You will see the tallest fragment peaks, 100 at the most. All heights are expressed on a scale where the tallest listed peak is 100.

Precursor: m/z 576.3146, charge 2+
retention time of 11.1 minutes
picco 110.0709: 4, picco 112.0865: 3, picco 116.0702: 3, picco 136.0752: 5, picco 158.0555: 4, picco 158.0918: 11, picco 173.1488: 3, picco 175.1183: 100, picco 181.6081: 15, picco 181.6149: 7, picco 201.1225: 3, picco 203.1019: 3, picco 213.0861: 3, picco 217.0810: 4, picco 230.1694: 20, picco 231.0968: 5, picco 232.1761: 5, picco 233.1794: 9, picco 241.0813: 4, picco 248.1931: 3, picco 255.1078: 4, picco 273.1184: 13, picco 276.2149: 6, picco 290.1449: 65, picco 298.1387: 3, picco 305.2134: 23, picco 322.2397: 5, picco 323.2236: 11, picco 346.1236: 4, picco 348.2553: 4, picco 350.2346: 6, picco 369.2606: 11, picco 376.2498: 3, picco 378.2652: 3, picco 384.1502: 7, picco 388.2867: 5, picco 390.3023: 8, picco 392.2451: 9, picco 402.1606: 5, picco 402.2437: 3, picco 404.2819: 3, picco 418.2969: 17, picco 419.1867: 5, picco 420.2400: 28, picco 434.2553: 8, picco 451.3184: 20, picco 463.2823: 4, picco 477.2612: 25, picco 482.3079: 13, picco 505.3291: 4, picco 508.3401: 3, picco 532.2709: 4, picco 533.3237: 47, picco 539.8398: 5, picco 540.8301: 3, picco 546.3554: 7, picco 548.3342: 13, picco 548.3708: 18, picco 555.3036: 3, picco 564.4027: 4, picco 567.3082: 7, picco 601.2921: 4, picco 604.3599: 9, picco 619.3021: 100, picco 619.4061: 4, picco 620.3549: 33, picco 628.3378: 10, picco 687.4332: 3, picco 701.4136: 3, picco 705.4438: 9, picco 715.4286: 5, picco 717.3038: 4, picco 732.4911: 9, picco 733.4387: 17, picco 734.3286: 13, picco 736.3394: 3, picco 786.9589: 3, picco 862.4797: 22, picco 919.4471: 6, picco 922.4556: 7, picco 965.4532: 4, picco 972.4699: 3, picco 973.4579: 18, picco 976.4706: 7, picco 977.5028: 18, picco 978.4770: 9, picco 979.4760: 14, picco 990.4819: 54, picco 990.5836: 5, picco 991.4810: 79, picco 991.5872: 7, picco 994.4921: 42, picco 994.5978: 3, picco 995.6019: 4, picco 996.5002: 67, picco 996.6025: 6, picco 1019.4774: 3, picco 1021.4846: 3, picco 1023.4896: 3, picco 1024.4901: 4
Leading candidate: [+304.2071]-IDSIEDR (confidence 98%)
Elemental formula: C42[13C]7H83N11[15N]2O18; Calculated mass: 1150.6155 Da; Intensity explained: 42%; Cleavages seen: 6 of 6; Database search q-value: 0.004; Protein match: FAS-associated death domain protein (FADD, Q13158); Location: 126-132; Organism: Homo sapiens
Peak annotations:
112.0865: imm R-NH3
158.0918: y1-NH3
175.1183: y1
273.1184: y2-NH3
290.1449: y2
305.2134: whole tag
390.3023: a1
402.1606: y3-NH3
418.2969: b1
419.1867: y3
505.3291: a2
532.2709: y4
533.3237: b2
567.3082: precursor-H2O^2
601.2921: y5-H2O
619.3021: y5
620.3549: b3
705.4438: a4
715.4286: b4-H2O
717.3038: y6-NH3
733.4387: b4
734.3286: y6
862.4797: b5
977.5028: b6

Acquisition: Sample from Homo sapiens. The digest was prepared with trypsin. Run on Orbitrap Eclipse, fragmented with HCD.